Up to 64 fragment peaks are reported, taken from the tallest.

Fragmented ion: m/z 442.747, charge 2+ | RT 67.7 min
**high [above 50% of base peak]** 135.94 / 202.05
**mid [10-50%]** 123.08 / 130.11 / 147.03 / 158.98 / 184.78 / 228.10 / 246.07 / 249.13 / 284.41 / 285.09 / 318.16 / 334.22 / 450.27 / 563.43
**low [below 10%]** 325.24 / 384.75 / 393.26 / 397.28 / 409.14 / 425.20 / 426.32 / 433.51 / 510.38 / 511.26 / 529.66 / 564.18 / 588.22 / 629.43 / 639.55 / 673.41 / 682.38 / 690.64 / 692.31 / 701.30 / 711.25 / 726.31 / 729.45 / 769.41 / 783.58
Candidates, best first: {"TGYLGFVK": 0.99}
Mods: none
Molecular formula: C43H65N9O11
Calculated monoisotopic mass: 883.4804 Da
Bond coverage: 7 of 7
Measured neutral mass: 883.479 Da
Fragment matches:
130.11: y1-NH3
135.94: imm. Y
147.03: y1
158.98: b2
228.10: y2-H2O
246.07: y2
393.26: y3
450.27: y4
563.43: y5
726.31: y6
783.58: y7

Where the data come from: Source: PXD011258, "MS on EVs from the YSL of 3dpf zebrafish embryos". Species of origin: Danio rerio. The study characterises extracellular vesicles (exosomes) in zebrafish using CD63-pHluorin as a marker. EVs from cultured zebrafish fibroblasts were profiled first. Then EVs from dissociated 3 dpf embryos expressing CD63-pHluorin in the yolk syncytial layer were enriched by GFP-trap and compared with a background pull-down from non-expressing control embryos. Digestion: trypsin. The peptide ions were fragmented by HCD; the mass spectrometer was LTQ Orbitrap. MS2 resolution: low (0.5 m/z tolerance).